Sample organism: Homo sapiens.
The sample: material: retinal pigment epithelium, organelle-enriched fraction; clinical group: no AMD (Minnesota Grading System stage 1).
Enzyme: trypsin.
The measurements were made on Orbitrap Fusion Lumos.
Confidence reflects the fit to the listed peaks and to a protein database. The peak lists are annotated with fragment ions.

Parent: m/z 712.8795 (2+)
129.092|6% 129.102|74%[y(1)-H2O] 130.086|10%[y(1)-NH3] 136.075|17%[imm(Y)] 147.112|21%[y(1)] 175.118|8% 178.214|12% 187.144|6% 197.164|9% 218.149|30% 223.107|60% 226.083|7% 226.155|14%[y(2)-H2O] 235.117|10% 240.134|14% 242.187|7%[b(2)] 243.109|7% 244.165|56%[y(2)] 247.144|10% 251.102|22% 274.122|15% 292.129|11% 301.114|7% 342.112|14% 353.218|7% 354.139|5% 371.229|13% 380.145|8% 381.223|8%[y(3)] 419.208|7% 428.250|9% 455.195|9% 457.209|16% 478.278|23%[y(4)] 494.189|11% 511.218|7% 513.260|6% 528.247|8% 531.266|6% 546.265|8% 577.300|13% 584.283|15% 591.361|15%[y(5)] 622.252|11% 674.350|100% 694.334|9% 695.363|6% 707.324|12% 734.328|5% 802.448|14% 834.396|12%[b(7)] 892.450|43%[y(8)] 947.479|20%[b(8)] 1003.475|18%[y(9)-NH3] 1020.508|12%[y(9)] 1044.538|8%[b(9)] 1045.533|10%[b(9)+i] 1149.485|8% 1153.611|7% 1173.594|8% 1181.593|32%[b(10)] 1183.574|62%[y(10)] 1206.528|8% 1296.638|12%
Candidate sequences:
- KIYQGEDLPHPK [99%]
PTMs: none
Molecular formula: C65H101N17O19
Precursor error: -1.1 ppm
Explained intensity: 44%
Backbone bonds with an ion: 8 of 11
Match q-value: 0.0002
Peptide ends: one end was not made by the enzyme
Order not shown by the fragments: K1-I2, G5-D7